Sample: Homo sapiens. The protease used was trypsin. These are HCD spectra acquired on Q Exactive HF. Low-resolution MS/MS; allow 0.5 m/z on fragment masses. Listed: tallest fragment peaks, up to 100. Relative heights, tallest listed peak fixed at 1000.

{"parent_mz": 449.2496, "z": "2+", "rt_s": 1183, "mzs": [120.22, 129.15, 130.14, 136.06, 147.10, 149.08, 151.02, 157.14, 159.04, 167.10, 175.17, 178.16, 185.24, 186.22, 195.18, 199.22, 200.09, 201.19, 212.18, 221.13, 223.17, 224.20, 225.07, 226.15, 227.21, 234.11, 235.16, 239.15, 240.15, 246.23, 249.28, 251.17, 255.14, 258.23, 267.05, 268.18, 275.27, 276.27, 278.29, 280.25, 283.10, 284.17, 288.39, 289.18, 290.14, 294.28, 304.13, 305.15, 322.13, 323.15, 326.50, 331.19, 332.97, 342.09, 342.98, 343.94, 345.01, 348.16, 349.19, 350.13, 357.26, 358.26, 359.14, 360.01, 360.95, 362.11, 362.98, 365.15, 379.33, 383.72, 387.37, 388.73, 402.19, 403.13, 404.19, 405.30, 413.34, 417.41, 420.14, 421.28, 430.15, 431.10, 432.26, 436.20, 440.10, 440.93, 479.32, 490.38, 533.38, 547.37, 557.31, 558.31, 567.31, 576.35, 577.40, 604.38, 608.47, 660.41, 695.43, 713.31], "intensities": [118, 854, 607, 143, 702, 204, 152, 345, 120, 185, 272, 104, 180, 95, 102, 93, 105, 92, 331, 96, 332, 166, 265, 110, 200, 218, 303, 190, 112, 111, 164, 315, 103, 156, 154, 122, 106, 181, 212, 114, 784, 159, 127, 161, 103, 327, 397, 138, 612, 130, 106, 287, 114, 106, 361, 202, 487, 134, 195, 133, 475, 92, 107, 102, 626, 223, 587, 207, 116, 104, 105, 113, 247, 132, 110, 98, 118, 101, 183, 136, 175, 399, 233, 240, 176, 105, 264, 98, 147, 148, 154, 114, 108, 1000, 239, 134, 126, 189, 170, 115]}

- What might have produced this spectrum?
  ALHPNAFK
P(correct): 0.99
Other contenders: -

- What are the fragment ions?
  129.15  y1-H2O+
147.10  y1+
157.14  a2+
185.24  b2+
294.28  y2+ or a3+
304.13  b3-H2O+
322.13  b3+
357.26  y6++
365.15  y3+
479.32  y4+
533.38  b5+
576.35  y5+
577.40  y5+ M+1
604.38  b6+
713.31  y6+

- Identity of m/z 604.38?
  The ion b6+ accounts for m/z 604.38: the first 6 residues (ALHPNA), charge 1+.